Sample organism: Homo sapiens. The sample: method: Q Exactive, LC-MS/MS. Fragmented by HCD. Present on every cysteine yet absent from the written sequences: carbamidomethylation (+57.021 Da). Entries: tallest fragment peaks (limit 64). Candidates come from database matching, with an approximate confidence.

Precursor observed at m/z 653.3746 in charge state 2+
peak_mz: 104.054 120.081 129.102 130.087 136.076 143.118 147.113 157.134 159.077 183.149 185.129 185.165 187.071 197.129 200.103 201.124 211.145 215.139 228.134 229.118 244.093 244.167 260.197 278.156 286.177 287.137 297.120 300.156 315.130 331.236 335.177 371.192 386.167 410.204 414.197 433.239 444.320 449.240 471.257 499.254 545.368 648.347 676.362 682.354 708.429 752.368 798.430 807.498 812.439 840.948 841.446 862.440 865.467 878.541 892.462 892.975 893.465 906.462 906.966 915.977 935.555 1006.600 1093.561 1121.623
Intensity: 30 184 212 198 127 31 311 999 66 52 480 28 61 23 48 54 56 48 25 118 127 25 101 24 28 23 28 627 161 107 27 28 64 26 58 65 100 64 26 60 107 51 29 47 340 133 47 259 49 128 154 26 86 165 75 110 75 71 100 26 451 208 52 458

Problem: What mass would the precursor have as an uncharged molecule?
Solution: 1304.735 Da, calculated as (m/z − 1.00728) × 2.

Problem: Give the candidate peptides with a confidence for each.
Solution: ALDAGAVYTLALK - very strong, 99%

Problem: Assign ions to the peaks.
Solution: {"129.102": "y(1)-H2O", "130.087": "y(1)-NH3", "136.076": "Y immonium", "147.113": "y(1)", "157.134": "a(2)", "159.077": "int(DA-CO)", "185.129": "b(2)", "187.071": "int(DA)", "197.129": "int(TL-H2O)", "200.103": "int(AGA)", "201.124": "int(LD-CO)", "215.139": "int(TL)", "228.134": "int(GAV)", "229.118": "int(LD)", "244.093": "int(DAG)", "260.197": "y(2)", "286.177": "int(TLA)", "300.156": "b(3)", "315.130": "int(DAGA)", "331.236": "y(3)", "371.192": "b(4)", "410.204": "b(5)-H2O", "444.320": "y(4)", "449.240": "int(YTLA)", "471.257": "a(6)", "499.254": "b(6)", "545.368": "y(5)", "708.429": "y(6)", "807.498": "y(7)", "862.440": "b(9)", "878.541": "y(8)", "935.555": "y(9)", "1006.600": "y(10)", "1121.623": "y(11)"}